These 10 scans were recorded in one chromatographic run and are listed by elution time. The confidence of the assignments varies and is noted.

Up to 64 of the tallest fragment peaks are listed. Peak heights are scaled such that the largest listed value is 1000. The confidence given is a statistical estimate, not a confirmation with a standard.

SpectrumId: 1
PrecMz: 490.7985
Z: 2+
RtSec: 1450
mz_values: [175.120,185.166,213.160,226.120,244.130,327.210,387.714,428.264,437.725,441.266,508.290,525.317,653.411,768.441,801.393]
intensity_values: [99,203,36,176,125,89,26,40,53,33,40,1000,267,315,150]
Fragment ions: 175.12 y1, 428.26 y4, 525.32 y5, 653.41 y6, 327.21 y6++, 768.44 y7, 441.27 y8++, 213.16 b2, 508.29 y5-NH3, 185.17 a2, 244.13 internal DK
Hits:
- VLDKPGPVR: 99%
Modifications: none
Theoretical neutral mass: 979.5815 Da
Intensity explained: 85%
Species: Mus musculus

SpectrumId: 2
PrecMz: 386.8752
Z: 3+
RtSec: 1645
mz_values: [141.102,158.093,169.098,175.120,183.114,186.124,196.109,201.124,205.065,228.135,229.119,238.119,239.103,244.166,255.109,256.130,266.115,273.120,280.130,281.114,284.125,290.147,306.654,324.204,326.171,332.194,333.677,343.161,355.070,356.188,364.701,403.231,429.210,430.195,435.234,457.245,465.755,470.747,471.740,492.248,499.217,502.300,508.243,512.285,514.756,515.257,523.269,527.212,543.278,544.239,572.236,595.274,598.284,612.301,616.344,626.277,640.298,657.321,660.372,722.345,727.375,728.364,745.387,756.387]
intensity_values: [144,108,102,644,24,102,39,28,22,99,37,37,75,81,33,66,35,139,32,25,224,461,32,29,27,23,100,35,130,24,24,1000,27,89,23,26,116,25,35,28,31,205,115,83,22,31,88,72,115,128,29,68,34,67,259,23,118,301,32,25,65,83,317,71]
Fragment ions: 175.12 y1, 290.15 y2, 403.23 y3, 502.30 y4, 616.34 y5, 745.39 y6, 465.76 y7++, 523.27 y8++, 229.12 b2, 543.28 b4, 657.32 b5, 756.39 b6, 158.09 y1-NH3, 273.12 y2-NH3, 727.38 y6-H2O, 728.36 y6-NH3, 457.25 y7-NH3++, 514.76 y8-NH3++, 640.30 b5-NH3, 201.12 a2, 343.16 internal ENV, 429.21 internal K(+57.02)EN, 430.20 internal DK(+57.02)E, 544.24 internal DK(+57.02)EN
Hits:
- LDK(+57.02)ENVLDR: 70%

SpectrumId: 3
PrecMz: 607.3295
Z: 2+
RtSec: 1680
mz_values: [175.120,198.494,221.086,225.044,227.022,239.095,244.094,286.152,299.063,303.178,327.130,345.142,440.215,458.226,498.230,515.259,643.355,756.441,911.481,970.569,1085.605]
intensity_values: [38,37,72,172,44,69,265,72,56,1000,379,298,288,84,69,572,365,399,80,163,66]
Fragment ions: 175.12 y1, 303.18 y2, 515.26 y4, 643.36 y5, 756.44 y6, 970.57 y8, 1085.61 y9, 244.09 b2, 345.14 b3, 458.23 b4, 911.48 b8, 286.15 y2-NH3, 498.23 y4-NH3, 327.13 b3-H2O, 440.22 b4-H2O
Hits:
- (+57.02)-ADTLLKPDQR: 90%
Modifications: carbamidomethylation on the N-terminus
Theoretical neutral mass: 1212.6463 Da
Intensity explained: 90%
Species: Mus musculus

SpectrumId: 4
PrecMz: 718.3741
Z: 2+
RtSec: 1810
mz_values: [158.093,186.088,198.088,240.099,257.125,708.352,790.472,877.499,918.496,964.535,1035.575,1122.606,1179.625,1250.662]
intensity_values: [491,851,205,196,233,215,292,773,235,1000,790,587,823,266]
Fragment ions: 790.47 y7, 877.50 y8, 964.54 y9, 1035.58 y10, 1122.61 y11, 1179.63 y12, 1250.66 y13, 186.09 b2, 257.13 b3, 240.10 b3-NH3, 158.09 a2
Hits:
- NAAGSASSSTSLKVK(+27.99): 45%
- NAAGSASSSTSLK(+27.99)VK: 45%
These differ only in where the modification sits.
Species: Mus musculus

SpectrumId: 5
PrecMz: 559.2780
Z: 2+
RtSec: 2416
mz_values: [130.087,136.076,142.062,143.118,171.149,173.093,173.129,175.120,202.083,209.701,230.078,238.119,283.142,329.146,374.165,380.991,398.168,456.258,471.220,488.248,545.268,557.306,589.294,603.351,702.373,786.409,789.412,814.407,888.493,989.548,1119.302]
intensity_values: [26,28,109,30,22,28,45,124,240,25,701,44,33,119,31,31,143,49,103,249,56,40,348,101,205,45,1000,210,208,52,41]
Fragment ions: 175.12 y1, 488.25 y4, 589.29 y5, 702.37 y6, 789.41 y7, 230.08 b2, 329.15 b3, 814.41 b8, 374.17 y3-NH3, 471.22 y4-NH3, 398.17 b4-H2O, 202.08 a2
Hits:
- (+57.02)-DGVSITPSER: 70%

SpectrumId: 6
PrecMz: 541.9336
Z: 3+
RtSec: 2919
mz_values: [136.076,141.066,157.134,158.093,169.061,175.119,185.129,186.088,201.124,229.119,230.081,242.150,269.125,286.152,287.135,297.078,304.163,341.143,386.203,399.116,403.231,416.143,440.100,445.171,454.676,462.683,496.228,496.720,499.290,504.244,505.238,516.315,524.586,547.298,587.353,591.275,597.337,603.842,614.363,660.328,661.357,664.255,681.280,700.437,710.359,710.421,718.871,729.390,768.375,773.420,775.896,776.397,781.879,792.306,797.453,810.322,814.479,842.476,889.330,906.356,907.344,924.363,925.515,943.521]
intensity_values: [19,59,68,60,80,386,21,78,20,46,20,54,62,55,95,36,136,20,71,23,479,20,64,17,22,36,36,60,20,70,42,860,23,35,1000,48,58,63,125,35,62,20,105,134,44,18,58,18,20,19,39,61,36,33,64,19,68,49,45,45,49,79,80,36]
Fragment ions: 175.12 y1, 304.16 y2, 403.23 y3, 516.32 y4, 587.35 y5, 700.44 y6, 814.48 y7, 943.52 y8, 186.09 b2, 440.10 b4, 681.28 b6, 341.14 b6++, 810.32 b7, 924.36 b8, 462.68 b8++, 286.15 y2-H2O, 287.14 y2-NH3, 386.20 y3-NH3, 499.29 y4-NH3, 797.45 y7-NH3, 925.52 y8-H2O, 768.38 y13-NH3++, 169.06 b2-NH3, 664.26 b6-NH3, 792.31 b7-H2O, 906.36 b8-H2O, 907.34 b8-NH3, 158.09 a2, 297.08 a3, 157.13 internal IA-CO, 185.13 internal IA, 201.12 internal DL-CO, 229.12 internal DL
Hits:
- ANDDLKENIAIVER, carrying an aluminium ion in place of three protons (+23.958 Da) at an undetermined site: 90%

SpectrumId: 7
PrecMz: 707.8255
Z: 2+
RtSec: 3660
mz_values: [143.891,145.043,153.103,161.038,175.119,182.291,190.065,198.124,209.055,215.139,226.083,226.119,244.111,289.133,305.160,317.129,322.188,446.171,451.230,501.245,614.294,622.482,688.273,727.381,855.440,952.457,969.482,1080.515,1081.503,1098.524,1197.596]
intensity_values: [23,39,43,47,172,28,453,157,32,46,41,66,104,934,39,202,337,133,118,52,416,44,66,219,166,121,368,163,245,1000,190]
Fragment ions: 175.12 y1, 322.19 y2, 451.23 y3, 614.29 y4, 727.38 y5, 855.44 y6, 969.48 y7, 1098.52 y8, 1197.60 y9, 317.13 b2, 446.17 b3, 688.27 b5, 305.16 y2-NH3, 952.46 y7-NH3, 1080.52 y8-H2O, 1081.50 y8-NH3, 190.07 a1, 289.13 a2
Hits:
- (+57.02)-C(+57.02)VENQIYEFR: 70%

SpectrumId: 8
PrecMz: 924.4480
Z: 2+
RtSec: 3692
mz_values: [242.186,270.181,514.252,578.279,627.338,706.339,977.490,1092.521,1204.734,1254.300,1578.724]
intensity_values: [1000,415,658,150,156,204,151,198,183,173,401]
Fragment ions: 578.28 y6, 706.34 y7, 977.49 y10, 1092.52 y11, 1578.72 y15, 270.18 b2, 514.25 b4, 627.34 b5, 242.19 a2
Hits:
- (+57.02)-VIEDLEDTAVQEGSSAK: 35%

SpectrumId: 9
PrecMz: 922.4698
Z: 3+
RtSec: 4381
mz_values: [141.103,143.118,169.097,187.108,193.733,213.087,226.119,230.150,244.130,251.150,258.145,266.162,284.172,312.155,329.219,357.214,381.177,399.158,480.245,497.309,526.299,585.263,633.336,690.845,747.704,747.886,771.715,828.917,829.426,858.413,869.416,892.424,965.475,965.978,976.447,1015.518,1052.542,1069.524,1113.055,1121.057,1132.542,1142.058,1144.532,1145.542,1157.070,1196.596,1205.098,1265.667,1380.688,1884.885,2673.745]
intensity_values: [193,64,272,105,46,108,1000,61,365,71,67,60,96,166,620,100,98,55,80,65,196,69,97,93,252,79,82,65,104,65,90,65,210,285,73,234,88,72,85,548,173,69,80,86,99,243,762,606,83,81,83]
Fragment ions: 284.17 y2, 526.30 y4, 1052.54 y9, 1265.67 y11, 633.34 y11++, 1380.69 y12, 690.85 y12++, 828.92 y14++, 965.48 y16++, 1121.06 y19++, 1205.10 y21++, 187.11 b2, 244.13 b3, 357.21 b4, 266.16 y2-H2O, 1196.60 y21-NH3++, 169.10 b2-H2O, 226.12 b3-H2O, 329.22 a4, 213.09 internal PD, 251.15 internal LH, 258.15 internal SGL, 312.16 internal PDV, 381.18 internal PAPD, 480.25 internal PAPDV, 829.43 y14++ 13C, 965.98 y16++ 13C
Hits:
- VSGLPAPDVSWYLN(+0.98)GRPVQSDELHK: 90%
Modifications: deamidation on N14
Theoretical neutral mass: 2764.3820 Da
Intensity explained: 74%
Species: Mus musculus

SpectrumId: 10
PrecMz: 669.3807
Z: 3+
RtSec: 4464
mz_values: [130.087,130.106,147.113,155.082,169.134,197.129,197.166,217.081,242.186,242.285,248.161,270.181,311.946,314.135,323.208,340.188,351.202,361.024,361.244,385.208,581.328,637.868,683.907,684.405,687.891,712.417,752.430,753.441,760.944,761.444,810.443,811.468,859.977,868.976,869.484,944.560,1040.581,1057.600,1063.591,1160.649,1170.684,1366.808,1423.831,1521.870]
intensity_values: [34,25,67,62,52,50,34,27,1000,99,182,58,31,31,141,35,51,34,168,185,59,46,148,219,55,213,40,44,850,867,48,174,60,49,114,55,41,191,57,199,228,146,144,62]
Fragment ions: 147.11 y1, 248.16 y2, 361.24 y3, 1057.60 y9, 1170.68 y10, 1366.81 y12, 683.91 y12++, 1423.83 y13, 712.42 y13++, 760.94 y14++, 811.47 y15++, 868.98 y16++, 270.18 b2, 385.21 b3, 130.09 y1-NH3, 1040.58 y9-NH3, 752.43 y14-NH3++, 859.98 y16-H2O++, 242.19 a2, 155.08 internal PG, 169.13 internal PV-CO, 197.13 internal PV, 217.08 internal DT, 314.14 internal DTP, 351.20 internal PGPV, 684.41 y12++ 13C, 761.44 y14++ 13C
Hits:
- (+57.02)-VLDTPGPVLNLRPTDITK: 70%

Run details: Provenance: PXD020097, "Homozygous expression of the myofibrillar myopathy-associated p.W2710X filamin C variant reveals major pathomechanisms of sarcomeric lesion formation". Derived from Mus musculus. Sample conditions: material: soleus muscle fiber sarcoplasm, laser-microdissected; extract: tryptic digest. Peptides were generated by digestion with trypsin. MS instrument: Q Exactive.